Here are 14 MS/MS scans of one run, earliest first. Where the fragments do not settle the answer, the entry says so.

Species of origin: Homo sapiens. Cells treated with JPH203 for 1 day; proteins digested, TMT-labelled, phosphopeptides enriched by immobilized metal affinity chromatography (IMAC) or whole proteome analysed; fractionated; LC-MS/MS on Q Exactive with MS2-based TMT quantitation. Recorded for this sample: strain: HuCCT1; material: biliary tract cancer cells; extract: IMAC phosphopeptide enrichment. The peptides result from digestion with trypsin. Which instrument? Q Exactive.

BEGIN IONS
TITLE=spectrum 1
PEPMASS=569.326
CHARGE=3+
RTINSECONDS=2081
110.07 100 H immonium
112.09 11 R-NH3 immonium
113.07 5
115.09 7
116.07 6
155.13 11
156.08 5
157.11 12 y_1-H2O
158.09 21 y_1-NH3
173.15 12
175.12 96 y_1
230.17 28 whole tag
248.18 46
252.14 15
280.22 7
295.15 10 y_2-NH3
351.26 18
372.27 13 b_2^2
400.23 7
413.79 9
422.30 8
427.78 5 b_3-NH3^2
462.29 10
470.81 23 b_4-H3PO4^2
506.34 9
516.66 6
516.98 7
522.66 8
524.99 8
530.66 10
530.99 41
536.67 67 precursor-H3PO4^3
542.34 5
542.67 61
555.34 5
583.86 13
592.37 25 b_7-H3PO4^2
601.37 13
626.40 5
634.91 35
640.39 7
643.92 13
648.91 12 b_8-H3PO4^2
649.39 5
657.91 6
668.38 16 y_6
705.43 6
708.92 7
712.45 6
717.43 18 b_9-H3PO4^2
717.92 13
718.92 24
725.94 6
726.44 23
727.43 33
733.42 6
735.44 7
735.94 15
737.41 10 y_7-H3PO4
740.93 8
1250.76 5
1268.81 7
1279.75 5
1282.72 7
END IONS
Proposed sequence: [TMT6plex]-K[TMT6plex]RQS[Phospho]VSGLHR, 0.99
Modified residues: a TMT 6/10/11-plex tag on the N-terminus, a TMT 6/10/11-plex tag on K1 and phosphorylation on S4 | Elemental formula: C64[13C]8H127N22[15N]2O21P

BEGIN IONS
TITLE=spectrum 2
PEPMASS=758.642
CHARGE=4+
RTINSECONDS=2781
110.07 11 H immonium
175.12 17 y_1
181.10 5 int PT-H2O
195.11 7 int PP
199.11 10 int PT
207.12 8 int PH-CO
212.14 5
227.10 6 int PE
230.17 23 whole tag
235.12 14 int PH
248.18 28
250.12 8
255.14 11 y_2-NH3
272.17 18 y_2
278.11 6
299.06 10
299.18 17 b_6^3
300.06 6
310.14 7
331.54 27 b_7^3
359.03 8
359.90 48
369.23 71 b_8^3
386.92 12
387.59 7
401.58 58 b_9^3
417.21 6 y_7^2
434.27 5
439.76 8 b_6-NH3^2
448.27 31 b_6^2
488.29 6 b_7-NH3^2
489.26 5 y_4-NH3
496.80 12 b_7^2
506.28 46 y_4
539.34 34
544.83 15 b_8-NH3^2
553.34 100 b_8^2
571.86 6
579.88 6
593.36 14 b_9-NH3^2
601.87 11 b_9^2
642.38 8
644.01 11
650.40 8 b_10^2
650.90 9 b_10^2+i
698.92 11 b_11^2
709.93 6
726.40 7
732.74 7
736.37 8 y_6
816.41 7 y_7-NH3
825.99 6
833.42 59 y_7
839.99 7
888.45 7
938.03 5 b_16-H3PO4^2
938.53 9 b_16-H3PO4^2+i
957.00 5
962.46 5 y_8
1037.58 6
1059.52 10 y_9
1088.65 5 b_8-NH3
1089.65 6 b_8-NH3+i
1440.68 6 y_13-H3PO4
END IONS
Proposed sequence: [TMT6plex]-RRPGAQPLPPPPPSQS[Phospho]PEPTEPHPR, 0.70; [TMT6plex]-RRPGAQPLPPPPPS[Phospho]QSPEPTEPHPR, 0.30

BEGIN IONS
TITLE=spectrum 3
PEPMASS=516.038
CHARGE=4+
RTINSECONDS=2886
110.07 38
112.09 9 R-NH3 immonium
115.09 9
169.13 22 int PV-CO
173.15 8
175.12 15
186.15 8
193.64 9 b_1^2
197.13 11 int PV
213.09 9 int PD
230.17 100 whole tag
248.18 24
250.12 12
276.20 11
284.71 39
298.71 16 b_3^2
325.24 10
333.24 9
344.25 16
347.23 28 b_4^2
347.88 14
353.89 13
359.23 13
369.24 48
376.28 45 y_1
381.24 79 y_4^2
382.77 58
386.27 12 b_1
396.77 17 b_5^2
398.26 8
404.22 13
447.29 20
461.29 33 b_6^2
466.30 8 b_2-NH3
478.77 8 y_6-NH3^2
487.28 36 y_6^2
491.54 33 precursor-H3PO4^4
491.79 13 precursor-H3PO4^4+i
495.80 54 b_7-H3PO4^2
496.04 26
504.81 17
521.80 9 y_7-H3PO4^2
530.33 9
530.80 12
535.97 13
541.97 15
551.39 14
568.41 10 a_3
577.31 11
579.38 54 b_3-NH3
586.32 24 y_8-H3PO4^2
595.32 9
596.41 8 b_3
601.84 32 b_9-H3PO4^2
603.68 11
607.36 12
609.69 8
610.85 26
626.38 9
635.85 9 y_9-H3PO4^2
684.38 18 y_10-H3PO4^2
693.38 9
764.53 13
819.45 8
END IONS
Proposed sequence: [TMT6plex]-RPLPVES[Phospho]PDTQRK[TMT6plex], 0.99
Modified residues: a TMT 6/10/11-plex tag on the N-terminus, phosphorylation on S7 and a TMT 6/10/11-plex tag on K13 | Elemental formula: C81[13C]8H152N23[15N]2O28P

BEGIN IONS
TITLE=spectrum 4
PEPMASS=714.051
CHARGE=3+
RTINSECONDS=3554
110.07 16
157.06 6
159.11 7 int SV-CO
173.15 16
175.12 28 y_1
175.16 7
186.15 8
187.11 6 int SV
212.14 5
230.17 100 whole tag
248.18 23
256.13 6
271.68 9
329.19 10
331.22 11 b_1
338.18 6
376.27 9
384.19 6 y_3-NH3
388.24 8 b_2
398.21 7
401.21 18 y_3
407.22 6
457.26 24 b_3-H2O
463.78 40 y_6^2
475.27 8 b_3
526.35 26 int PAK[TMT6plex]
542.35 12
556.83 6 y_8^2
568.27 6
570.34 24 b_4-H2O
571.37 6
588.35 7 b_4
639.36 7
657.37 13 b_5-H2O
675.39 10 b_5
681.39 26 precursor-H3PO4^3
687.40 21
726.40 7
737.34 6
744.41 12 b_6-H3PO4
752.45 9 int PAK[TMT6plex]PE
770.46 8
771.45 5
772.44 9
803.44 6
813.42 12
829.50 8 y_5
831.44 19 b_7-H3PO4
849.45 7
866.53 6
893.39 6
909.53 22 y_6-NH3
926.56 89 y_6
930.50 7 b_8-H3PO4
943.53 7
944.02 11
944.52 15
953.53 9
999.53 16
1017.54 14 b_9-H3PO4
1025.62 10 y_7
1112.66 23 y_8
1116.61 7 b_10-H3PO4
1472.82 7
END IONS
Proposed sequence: [TMT6plex]-TGSISS[Phospho]SVSVPAK[TMT6plex]PER, 0.30; [TMT6plex]-TGSIS[Phospho]SSVSVPAK[TMT6plex]PER, 0.30; [TMT6plex]-TGSISSS[Phospho]VSVPAK[TMT6plex]PER, 0.25; [TMT6plex]-TGS[Phospho]ISSSVSVPAK[TMT6plex]PER, 0.10

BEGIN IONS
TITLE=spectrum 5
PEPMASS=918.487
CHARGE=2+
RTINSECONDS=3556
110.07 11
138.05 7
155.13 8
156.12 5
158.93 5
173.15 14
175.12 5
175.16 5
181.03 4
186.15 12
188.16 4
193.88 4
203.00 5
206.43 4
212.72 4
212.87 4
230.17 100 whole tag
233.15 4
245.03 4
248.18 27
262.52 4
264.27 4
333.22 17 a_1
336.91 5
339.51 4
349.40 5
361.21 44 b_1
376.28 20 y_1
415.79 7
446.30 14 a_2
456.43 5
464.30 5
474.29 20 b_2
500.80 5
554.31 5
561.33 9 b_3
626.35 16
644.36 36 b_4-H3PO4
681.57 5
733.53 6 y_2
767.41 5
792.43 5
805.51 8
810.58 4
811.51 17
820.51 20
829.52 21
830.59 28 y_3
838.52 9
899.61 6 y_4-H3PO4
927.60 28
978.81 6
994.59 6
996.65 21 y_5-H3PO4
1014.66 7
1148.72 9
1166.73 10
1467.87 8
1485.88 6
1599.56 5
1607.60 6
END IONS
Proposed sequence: [TMT6plex]-MIST[Phospho]PS[Phospho]PK[TMT6plex]K[TMT6plex], 0.99
Modified residues: a TMT 6/10/11-plex tag on the N-terminus, phosphorylation on T4, phosphorylation on S6, a TMT 6/10/11-plex tag on K8 and a TMT 6/10/11-plex tag on K9 | Elemental formula: C67[13C]12H139N14[15N]3O25P2S

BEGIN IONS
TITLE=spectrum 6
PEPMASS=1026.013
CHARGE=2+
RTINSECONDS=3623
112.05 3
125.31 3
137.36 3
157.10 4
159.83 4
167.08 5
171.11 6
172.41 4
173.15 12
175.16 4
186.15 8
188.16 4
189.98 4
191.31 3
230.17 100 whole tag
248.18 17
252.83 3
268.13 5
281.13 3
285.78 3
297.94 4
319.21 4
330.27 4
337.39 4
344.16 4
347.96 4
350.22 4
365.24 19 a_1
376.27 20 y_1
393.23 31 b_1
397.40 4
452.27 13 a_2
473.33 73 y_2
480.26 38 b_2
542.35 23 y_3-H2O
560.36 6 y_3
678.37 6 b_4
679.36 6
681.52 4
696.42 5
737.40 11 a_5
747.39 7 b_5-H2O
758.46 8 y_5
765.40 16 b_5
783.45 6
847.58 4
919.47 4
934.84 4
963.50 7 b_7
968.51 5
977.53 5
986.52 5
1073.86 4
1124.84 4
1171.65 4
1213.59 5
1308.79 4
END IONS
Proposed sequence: [TMT6plex]-YSPTSPTYS[Phospho]PTSPK[TMT6plex], 0.80; [TMT6plex]-YSPTSPTYSPT[Phospho]SPK[TMT6plex], 0.05; [TMT6plex]-YSPTSPTYSPTS[Phospho]PK[TMT6plex], 0.05

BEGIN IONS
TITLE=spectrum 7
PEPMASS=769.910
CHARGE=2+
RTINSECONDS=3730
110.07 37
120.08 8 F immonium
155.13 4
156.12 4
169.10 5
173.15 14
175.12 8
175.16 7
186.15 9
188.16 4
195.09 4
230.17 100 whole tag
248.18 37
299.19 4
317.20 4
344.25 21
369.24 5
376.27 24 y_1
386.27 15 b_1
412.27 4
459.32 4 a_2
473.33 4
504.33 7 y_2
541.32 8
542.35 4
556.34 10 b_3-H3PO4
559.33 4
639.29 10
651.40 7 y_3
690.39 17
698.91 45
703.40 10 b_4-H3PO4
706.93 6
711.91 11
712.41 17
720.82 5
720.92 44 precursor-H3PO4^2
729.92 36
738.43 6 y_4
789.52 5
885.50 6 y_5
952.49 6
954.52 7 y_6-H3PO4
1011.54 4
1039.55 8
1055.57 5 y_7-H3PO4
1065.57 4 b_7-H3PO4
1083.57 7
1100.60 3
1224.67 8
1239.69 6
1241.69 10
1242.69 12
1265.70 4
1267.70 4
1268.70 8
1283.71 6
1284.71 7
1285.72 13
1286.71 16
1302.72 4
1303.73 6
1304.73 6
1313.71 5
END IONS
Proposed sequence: [TMT6plex]-RTS[Phospho]FSFQK[TMT6plex], 0.90; [TMT6plex]-RT[Phospho]SFSFQK[TMT6plex], 0.10
Modified residues: a TMT 6/10/11-plex tag on the N-terminus, phosphorylation on S3 and a TMT 6/10/11-plex tag on K8 | Elemental formula: C61[13C]8H110N15[15N]2O20P

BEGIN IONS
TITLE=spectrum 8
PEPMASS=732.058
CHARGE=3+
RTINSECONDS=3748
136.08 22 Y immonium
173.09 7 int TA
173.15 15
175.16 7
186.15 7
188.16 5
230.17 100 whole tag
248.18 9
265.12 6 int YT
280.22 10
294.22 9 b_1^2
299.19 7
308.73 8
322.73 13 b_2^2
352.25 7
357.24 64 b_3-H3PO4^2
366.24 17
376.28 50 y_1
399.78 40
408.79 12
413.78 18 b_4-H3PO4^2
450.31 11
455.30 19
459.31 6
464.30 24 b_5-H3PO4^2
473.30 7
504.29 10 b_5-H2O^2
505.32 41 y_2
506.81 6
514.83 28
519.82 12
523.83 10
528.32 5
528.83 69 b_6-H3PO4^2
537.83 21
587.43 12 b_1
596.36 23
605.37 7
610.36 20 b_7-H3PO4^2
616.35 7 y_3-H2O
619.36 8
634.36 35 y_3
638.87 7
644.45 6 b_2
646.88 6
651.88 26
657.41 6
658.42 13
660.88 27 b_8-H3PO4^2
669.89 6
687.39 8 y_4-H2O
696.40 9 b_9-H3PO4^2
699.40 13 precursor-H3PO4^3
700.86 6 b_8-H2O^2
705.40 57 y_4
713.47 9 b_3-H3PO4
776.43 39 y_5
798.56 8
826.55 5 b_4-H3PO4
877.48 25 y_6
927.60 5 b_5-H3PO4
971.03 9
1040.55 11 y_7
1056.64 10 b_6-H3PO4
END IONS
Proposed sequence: [TMT6plex]-K[TMT6plex]GS[Phospho]ITEYTAAEEK[TMT6plex], 0.95
Modified residues: a TMT 6/10/11-plex tag on the N-terminus, a TMT 6/10/11-plex tag on K1, phosphorylation on S3 and a TMT 6/10/11-plex tag on K13 | Elemental formula: C85[13C]12H160N18[15N]3O33P

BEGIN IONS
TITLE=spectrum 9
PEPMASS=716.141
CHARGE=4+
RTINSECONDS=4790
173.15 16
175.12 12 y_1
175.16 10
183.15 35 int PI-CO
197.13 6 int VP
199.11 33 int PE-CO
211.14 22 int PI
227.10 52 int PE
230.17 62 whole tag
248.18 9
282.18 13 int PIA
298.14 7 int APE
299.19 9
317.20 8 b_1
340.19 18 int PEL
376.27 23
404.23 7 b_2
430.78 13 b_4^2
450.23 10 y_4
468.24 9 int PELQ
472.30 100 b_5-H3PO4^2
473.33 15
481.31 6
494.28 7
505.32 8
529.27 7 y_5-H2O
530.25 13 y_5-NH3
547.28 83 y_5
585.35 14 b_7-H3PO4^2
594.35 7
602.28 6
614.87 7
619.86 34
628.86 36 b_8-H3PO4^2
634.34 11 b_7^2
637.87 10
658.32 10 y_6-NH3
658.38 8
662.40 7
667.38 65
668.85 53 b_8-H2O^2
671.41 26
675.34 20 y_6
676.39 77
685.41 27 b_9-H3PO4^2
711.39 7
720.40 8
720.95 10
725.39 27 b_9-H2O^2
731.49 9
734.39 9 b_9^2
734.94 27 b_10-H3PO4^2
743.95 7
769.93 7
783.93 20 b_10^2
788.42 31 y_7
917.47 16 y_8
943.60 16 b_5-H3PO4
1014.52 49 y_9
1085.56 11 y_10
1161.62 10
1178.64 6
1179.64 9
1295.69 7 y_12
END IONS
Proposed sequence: [TMT6plex]-SSVK[TMT6plex]T[Phospho]PESIVPIAPELQPSTSR, 0.98
Modified residues: a TMT 6/10/11-plex tag on the N-terminus, a TMT 6/10/11-plex tag on K4 and phosphorylation on T5 | Elemental formula: C117[13C]8H212N29[15N]2O42P

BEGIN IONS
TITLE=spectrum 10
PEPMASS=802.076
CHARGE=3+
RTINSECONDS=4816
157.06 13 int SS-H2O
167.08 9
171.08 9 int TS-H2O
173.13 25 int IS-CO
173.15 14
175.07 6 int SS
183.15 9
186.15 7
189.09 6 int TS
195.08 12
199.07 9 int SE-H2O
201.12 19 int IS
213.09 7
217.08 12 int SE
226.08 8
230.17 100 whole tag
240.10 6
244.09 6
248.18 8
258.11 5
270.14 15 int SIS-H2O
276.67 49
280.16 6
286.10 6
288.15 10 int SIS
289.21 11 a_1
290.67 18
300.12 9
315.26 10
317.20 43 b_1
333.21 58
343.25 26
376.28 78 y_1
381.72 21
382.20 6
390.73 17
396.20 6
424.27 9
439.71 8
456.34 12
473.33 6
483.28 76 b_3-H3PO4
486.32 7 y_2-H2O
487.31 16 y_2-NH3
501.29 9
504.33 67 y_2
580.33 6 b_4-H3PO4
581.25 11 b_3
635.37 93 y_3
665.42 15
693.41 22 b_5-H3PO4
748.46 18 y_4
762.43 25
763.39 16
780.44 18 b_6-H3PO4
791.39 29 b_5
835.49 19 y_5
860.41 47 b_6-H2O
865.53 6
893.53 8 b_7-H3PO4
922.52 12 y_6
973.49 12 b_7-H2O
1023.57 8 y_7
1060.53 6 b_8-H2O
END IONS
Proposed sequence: [TMT6plex]-SPS[Phospho]PISISSSETSSIMQK[TMT6plex], 0.98
Modified residues: a TMT 6/10/11-plex tag on the N-terminus, phosphorylation on S3 and a TMT 6/10/11-plex tag on K18 | Elemental formula: C93[13C]8H173N22[15N]2O38PS

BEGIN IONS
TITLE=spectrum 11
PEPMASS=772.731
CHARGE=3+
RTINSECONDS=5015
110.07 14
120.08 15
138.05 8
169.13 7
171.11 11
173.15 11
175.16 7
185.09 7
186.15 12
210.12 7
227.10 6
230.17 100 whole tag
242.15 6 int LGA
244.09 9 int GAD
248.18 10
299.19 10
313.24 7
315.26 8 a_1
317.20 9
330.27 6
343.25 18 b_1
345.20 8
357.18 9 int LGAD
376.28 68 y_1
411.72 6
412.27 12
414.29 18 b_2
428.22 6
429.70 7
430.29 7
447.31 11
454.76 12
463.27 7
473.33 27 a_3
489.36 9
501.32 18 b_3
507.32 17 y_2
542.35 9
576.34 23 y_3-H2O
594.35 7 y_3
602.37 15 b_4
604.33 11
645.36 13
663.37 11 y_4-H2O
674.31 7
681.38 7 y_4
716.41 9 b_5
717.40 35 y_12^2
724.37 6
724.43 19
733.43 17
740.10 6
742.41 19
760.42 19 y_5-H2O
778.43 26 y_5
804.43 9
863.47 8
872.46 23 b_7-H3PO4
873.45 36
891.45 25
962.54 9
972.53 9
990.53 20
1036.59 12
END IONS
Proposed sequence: [TMT6plex]-LASTNS[Phospho]SVLGADLPSSMK[TMT6plex], 0.55; [TMT6plex]-LASTNSS[Phospho]VLGADLPSSMK[TMT6plex], 0.30

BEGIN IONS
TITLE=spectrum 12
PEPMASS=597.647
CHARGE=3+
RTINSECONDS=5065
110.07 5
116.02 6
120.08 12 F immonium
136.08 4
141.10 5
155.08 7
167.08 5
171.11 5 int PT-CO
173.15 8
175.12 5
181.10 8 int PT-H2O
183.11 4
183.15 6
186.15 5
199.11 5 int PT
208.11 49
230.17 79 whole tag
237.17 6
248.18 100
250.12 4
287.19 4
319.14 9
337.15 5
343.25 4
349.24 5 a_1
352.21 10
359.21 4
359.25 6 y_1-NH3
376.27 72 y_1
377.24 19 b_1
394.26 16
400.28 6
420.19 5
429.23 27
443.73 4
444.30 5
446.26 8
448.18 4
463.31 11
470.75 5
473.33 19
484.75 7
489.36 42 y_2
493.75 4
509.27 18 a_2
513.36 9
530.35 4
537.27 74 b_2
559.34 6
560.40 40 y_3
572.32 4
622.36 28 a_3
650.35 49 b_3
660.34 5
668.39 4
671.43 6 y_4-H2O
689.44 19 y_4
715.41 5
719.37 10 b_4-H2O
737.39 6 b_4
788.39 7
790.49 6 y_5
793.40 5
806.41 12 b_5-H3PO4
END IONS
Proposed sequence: [TMT6plex]-FC[Carbamidomethyl]LSS[Phospho]PTEALK[TMT6plex], 0.95
Modified residues: a TMT 6/10/11-plex tag on the N-terminus, carbamidomethylation on C2, phosphorylation on S5 and a TMT 6/10/11-plex tag on K11 | Elemental formula: C71[13C]8H130N15[15N]2O25PS

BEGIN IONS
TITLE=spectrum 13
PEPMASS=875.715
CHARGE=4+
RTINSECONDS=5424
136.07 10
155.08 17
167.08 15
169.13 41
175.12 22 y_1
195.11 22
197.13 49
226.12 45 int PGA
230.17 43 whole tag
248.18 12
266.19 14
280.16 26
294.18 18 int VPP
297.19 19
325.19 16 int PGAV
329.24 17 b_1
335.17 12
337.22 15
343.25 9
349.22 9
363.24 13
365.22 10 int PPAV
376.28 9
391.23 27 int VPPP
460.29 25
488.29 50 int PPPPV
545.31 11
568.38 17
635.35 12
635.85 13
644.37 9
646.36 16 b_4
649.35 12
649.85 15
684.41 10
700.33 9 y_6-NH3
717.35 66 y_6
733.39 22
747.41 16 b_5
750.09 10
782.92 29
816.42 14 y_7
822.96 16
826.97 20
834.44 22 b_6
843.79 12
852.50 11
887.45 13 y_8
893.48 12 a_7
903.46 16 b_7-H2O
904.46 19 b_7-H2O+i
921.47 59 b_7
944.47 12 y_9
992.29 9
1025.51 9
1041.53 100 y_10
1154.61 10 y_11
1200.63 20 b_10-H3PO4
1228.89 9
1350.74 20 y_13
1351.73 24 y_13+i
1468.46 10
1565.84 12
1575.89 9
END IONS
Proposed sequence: [TMT6plex]-VSTETSSPLS[Phospho]PPAVPPPPVPVLPGAVPSQTER, 0.85
Modified residues: a TMT 6/10/11-plex tag on the N-terminus and phosphorylation on S10 | Elemental formula: C151[13C]4H253N37[15N]O51P

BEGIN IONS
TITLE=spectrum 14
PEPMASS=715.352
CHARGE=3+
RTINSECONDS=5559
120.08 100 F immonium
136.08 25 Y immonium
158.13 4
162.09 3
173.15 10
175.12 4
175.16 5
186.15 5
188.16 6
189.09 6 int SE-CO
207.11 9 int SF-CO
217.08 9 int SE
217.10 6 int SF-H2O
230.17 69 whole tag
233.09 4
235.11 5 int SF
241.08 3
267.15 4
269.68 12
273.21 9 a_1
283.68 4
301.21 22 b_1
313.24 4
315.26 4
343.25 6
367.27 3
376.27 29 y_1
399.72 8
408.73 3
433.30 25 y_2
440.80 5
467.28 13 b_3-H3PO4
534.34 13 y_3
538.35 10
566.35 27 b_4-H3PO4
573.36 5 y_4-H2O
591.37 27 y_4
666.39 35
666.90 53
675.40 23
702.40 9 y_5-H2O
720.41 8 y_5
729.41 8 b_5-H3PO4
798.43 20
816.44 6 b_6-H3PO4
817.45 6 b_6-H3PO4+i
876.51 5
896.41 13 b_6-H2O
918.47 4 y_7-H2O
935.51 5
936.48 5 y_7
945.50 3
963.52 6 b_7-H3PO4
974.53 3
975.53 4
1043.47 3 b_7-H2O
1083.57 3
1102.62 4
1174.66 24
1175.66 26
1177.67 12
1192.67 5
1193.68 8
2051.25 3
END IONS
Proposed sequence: [TMT6plex]-APS[Phospho]VYSFFSEEGTGK[TMT6plex], 0.99
Modified residues: a TMT 6/10/11-plex tag on the N-terminus, phosphorylation on S3 and a TMT 6/10/11-plex tag on K15 | Elemental formula: C89[13C]8H145N18[15N]2O32P